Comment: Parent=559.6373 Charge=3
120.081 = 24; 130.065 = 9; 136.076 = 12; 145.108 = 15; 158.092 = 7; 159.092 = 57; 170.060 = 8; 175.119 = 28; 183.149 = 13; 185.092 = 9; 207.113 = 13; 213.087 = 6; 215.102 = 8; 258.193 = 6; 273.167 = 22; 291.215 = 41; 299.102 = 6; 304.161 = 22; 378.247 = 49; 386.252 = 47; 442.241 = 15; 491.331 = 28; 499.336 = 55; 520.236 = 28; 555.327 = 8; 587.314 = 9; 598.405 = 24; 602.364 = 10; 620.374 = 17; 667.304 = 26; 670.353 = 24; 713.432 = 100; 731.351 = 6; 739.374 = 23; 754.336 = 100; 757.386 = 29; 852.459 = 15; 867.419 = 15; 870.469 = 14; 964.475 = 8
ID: [+144.1021]-QIIVDPLSFSEER [secure]
Modified residues: an iTRAQ 4-plex tag on the N-terminus
Calculated mass: 1675.8903 Da
Precursor error: -0.1 ppm
Matched intensity: 57%
Backbone bonds with an ion: 11 of 12
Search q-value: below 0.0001
From protein: Catenin alpha-1 (Ctnna1, P26231)
Residues whose order the peaks leave open: S10-E11
Peak assignments:
y1 175.119
y2 304.161
y4 520.236
y5 667.304
y6 754.336
y7 867.419
y8 964.475
b1 273.167
b2 386.252
b3 499.336
b4 598.405
b5 713.432
y1-NH3 158.092
internal DP-CO 185.092
internal DP 213.087
internal VD 215.102
imm(F) 120.081
tag ion 145.108

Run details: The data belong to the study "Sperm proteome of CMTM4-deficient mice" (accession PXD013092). Sample source (organism): Mus musculus. The sample was digested using trypsin. Acquisition was done on Q Exactive.